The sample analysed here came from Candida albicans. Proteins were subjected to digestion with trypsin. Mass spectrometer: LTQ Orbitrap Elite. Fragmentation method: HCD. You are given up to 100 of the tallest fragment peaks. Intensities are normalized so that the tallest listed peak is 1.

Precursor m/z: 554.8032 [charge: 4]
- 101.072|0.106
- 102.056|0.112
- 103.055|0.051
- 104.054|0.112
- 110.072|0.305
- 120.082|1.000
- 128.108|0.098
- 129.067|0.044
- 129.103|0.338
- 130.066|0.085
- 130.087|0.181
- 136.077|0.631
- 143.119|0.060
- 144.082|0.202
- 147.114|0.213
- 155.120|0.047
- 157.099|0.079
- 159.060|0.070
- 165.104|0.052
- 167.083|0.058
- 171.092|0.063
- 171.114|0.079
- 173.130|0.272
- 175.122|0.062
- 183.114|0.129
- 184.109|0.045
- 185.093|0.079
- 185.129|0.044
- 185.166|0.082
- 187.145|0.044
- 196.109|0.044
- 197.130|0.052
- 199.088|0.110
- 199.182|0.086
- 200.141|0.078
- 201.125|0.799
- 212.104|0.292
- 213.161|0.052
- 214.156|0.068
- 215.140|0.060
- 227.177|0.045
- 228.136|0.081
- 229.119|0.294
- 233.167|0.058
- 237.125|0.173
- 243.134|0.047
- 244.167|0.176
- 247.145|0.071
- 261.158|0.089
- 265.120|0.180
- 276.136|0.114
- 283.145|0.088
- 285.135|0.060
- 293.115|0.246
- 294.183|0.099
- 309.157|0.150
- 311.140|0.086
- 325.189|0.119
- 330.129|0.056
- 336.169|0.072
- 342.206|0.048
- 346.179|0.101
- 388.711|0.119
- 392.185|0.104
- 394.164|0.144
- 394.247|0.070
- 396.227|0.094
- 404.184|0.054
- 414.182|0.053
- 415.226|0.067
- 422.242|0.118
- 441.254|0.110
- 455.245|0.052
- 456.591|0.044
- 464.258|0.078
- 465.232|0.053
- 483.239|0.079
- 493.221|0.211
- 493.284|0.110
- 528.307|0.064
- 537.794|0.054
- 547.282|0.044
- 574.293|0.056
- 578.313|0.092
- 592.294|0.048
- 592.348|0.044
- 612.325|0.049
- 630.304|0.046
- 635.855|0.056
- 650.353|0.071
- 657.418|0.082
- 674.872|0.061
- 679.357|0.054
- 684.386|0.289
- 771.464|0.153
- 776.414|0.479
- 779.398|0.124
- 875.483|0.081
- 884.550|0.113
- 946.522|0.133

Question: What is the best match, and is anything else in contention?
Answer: VTYEVIGSPPNIAVPTHFFK
Posterior probability: 0.99

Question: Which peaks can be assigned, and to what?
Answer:
102.056	imm E
110.072	imm H
120.082	imm F
129.103	y1-H2O
130.087	y1-NH3
136.077	imm Y
143.119	internal-IG-CO
147.114	y1
157.099	internal-SP-CO
167.083	internal-SP-H2O
171.114	internal-IG
173.130	a2
183.114	b2-H2O
184.109	internal-PN-CO
185.093	internal-SP
185.129	internal-IA
185.166	internal-VI-CO
197.130	internal-VP
200.141	internal-NI-CO
201.125	b2
212.104	internal-PN
213.161	internal-VI
228.136	internal-NI
229.119	internal-EV
237.125	internal-TY-CO
265.120	internal-TY
285.135	internal-HF
293.115	internal-YE
294.183	y2
309.157	internal-PPN
325.189	internal-PNI
336.169	internal-PTH
342.206	internal-EVI
346.179	b3-H2O
388.711	y6²⁺
392.185	internal-YEV
394.164	internal-TYE
396.227	internal-PNIA
422.242	internal-PPNI
441.254	y3
456.591	y12³⁺
483.239	internal-PTHF
493.284	internal-PPNIA
574.293	b5-H2O
578.313	y4
592.348	internal-PPNIAV
630.304	internal-PTHFF
635.855	y11²⁺
679.357	y5
684.386	y12²⁺
776.414	y6
875.483	y7
946.522	y8

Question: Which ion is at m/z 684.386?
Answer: The ion y12²⁺ accounts for m/z 684.386: the last 12 residues (PPNIAVPTHFFK), charge 2+.

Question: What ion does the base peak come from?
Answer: m/z 120.082, ion imm F, the immonium ion of phenylalanine.